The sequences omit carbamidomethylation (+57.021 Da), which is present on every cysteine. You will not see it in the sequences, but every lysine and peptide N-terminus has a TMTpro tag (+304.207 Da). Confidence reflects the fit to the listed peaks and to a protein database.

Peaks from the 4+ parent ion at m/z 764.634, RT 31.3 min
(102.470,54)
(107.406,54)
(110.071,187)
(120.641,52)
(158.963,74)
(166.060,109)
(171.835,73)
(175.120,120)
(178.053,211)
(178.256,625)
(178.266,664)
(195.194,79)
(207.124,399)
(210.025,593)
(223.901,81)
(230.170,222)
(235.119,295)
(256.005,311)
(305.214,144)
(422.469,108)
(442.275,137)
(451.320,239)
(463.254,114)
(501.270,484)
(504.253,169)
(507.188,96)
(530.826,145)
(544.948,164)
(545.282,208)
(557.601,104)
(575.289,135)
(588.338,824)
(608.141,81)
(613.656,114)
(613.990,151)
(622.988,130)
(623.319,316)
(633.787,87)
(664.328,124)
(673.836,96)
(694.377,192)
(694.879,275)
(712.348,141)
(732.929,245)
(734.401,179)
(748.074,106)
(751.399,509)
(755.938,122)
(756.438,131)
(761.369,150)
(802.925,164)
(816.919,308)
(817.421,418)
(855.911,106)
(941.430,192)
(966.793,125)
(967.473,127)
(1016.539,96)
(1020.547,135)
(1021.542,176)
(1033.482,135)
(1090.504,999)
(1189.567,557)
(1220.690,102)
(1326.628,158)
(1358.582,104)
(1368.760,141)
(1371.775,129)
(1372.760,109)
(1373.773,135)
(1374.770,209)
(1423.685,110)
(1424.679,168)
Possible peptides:
  HGKEDPDNMPHVGGNTWAGGTGGR (secure, 99%)
Matched intensity: 47%
Bonds covered: 14 of 23
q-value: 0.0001
Source protein: von Willebrand factor A domain-containing protein 8 (Vwa8, Q8CC88)
Position in protein: 1553-1576
Observed mass: 3054.507 Da
Annotated peaks: y1 = 175.120, y6 = 504.253, y7 = 575.289, y8 = 761.369, y11 = 1033.482, y12 = 1090.504, y13 = 1189.567, y14 = 1326.628, y15 = 1423.685, y15 2+ = 712.348, b1 = 442.275, b4 2+ = 530.826, b5 2+ = 588.338, b7 2+ = 694.377, b7 3+ = 463.254, b8 2+ = 751.399, b8 3+ = 501.270, b9 2+ = 816.919, b9 3+ = 544.948, b11 3+ = 622.988, int. GKED = 734.401, immonium H = 110.071, intact tag = 305.214, b9 3+ M+1 = 545.282, b7 2+ M+1 = 694.879, b9 2+ M+1 = 817.421, y15 M+1 = 1424.679

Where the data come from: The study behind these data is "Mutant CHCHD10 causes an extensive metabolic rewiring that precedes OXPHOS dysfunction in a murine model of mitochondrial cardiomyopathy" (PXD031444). The sample was obtained from Mus musculus. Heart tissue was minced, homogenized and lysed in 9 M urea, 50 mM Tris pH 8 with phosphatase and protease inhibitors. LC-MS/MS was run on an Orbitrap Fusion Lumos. Experimental condition: material: heart. The enzyme used for digestion was trypsin. Acquired on Orbitrap Fusion Lumos with HCD.